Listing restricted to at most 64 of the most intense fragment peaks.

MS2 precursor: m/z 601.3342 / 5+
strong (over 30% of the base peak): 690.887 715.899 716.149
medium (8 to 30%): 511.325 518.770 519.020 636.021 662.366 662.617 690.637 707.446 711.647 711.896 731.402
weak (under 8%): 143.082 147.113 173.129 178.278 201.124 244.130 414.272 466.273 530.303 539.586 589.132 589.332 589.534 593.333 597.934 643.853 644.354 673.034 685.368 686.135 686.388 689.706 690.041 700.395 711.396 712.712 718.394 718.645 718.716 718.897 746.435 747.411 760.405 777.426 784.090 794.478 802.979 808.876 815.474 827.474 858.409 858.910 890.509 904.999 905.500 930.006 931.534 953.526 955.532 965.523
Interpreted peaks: 147.113 -> y1 +K, 414.272 -> y4 +PGI, 511.325 -> y5 +P, 707.446 -> y7 +PV, 794.478 -> y8 +S, 931.534 -> y9 +H, 466.273 -> y9²⁺, 731.402 -> y15²⁺, 904.999 -> y18²⁺ +PHL, 953.526 -> y19²⁺ +P, 636.021 -> y19³⁺, 143.082 -> b1 +[+43.0058]-V, 244.130 -> b2 +T, 597.934 -> prec-NH3⁵⁺, 905.500 -> y18²⁺ isotope
Candidate: [+43.0058]-VTLTRGGLQQPPHLPAGPHAHSPVPPGIK
Chance of being right: 0.35

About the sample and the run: Species in the dataset: Homo sapiens and Mus musculus. Sample details: genotype: JMJD5 catalytically dead mutant. Digested with trypsin. The measurements used Orbitrap Fusion Lumos as the mass spectrometer and HCD for fragmentation.